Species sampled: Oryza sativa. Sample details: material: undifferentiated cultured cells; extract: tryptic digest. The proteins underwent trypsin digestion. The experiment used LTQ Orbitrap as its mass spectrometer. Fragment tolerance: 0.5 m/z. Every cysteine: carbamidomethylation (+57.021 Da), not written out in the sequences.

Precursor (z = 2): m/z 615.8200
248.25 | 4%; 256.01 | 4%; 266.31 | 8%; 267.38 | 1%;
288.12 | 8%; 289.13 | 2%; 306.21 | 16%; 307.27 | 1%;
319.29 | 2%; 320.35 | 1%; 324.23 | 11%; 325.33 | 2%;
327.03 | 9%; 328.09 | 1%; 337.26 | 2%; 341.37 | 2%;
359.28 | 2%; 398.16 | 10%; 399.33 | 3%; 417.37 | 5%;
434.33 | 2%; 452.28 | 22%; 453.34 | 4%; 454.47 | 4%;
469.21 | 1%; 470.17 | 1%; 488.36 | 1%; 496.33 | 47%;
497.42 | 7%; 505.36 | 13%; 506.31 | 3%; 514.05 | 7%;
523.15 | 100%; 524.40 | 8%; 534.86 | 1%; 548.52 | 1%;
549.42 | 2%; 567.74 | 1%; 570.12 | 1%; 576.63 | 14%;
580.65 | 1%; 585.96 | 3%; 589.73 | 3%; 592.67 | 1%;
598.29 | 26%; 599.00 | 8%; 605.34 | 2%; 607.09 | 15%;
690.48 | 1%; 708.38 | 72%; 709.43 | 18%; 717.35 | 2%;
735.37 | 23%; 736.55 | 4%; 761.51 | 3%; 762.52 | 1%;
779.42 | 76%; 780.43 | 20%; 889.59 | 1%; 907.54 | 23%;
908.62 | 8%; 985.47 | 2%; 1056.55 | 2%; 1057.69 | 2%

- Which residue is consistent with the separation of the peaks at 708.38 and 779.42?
  The gap is 71.04, which matches alanine (A), residue mass 71.04.

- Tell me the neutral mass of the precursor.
  Multiplying (m/z − 1.00728) by 2 gives a neutral mass of 1229.625 Da.

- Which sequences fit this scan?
  GEHKAPDHLAR
Confidence: 99%

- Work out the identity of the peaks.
  - b(3)-H2O or y(5)^2, 306.21
- b(3), 324.23
- y(3), 359.28
- b(4), 452.28
- b(4)+i, 453.34
- y(8)^2, 454.47
- y(4), 496.33
- y(4)+i, 497.42
- b(5)-H2O, 505.36
- b(5) or y(9)^2, 523.15
- parent-H2O^2, 607.09
- y(6), 708.38
- y(6)+i, 709.43
- b(7), 735.37
- b(7)+i, 736.55
- y(7)-H2O, 761.51
- y(7)-H2O+i, 762.52
- y(7), 779.42
- y(7)+i, 780.43
- y(8), 907.54
- y(8)+i, 908.62
- b(9), 985.47
- b(10), 1056.55
- b(10)+i, 1057.69